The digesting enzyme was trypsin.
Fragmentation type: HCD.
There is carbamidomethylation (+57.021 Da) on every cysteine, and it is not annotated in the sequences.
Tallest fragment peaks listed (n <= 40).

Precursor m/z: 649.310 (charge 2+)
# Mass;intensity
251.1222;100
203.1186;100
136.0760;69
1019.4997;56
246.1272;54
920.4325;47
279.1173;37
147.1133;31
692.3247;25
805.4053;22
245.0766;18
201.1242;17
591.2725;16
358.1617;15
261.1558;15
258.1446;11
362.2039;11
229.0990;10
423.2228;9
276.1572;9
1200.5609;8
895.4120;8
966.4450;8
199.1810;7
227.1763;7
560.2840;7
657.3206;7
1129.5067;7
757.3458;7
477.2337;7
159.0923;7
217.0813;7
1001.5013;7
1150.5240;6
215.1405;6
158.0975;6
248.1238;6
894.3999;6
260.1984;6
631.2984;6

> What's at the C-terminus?
K (lysine).

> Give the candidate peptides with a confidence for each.
FMVDLTNDTNK (prob. 99%)

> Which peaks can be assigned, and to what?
{"147.1133": "y1 +K", "261.1558": "y2 +N", "362.2039": "y3 +T", "477.2337": "y4 +D", "591.2725": "y5 +N", "692.3247": "y6 +T", "805.4053": "y7 +L", "920.4325": "y8 +D", "1019.4997": "y9 +V", "279.1173": "b2 +FM", "1001.5013": "y9-H2O", "251.1222": "a2", "215.1405": "LT internal", "217.0813": "DT internal"}

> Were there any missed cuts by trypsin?
No missed sites.

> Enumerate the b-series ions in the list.
b2.

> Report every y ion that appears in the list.
y1, y2, y3, y4, y5, y6, y7, y8 and y9.